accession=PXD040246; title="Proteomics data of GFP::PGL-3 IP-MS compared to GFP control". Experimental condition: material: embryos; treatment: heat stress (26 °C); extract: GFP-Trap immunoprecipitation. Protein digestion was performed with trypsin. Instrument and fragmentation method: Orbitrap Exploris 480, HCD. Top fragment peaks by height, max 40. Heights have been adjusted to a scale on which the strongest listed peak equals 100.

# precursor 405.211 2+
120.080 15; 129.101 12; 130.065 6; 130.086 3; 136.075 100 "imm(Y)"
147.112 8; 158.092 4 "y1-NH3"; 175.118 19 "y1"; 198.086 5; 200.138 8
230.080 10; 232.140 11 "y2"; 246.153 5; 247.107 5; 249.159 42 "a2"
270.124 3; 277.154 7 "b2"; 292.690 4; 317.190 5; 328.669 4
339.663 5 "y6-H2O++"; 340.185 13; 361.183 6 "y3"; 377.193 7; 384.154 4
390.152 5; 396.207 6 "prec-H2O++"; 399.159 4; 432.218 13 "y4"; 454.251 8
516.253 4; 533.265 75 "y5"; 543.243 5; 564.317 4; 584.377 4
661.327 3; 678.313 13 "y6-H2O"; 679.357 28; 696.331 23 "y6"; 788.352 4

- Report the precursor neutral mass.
  808.407 Da, obtained as 2 × (m/z − 1.00728).

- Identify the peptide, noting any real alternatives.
  - LYTAEGR | firm